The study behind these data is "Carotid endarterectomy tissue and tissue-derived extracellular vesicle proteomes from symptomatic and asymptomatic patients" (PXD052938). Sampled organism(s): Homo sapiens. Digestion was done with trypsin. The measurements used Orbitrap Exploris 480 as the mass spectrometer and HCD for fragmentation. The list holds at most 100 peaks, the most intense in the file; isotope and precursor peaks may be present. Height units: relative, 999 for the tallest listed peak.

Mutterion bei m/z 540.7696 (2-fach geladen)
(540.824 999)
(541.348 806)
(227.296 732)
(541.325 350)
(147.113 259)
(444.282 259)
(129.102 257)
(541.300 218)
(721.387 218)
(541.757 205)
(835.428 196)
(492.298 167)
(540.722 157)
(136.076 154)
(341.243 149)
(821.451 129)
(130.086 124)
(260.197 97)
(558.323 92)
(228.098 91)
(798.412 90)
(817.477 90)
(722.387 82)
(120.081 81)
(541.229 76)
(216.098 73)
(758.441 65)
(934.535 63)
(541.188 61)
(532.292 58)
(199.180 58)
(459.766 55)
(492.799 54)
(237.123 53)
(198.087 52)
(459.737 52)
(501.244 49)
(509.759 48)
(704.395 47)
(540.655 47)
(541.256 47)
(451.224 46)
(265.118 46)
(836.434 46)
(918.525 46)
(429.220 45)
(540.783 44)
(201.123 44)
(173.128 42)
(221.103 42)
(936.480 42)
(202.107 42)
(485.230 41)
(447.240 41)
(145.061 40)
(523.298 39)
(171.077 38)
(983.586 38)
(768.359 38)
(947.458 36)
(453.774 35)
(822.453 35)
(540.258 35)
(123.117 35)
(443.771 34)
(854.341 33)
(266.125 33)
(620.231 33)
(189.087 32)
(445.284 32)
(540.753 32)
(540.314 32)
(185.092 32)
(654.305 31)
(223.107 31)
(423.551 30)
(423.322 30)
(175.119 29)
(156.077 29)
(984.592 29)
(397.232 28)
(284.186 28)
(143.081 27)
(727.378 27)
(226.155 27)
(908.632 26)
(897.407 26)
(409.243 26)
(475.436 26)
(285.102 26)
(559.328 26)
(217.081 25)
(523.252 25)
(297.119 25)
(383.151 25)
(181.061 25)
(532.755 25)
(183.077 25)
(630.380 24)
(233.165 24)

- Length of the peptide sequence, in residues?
  Length: 10 residues.

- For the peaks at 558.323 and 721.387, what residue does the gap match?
  The gap comes to 163.064. The residue that fits is tyrosine (Y), residue mass 163.063.

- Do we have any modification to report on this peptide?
  Modifications to report: none.

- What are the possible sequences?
  GSTNYNPSLK
How sure: almost certain

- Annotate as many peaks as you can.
  129.10 = y1-H2O; 130.09 = y1-NH3; 136.08 = immonium Y; 145.06 = b2; 147.11 = y1; 228.10 = b3-H2O; 260.20 = y2; 444.28 = y4; 445.28 = y4 iso1; 459.74 = y8-H2O²⁺; 558.32 = y5; 559.33 = y5 iso1; 620.23 = b6-NH3; 721.39 = y6; 722.39 = y6 iso1; 835.43 = y7; 836.43 = y7 iso1; 936.48 = y8

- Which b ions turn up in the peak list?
  b2.

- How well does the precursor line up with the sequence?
  The computed m/z is 540.7696; the error is therefore -0.1 ppm.

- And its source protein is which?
  Immunoglobulin heavy variable 4-4 (IGHV4-4, A0A075B6R2), residues 75 to 84 (not unique: other genes encoding it, 3).

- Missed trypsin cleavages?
  No missed cleavages.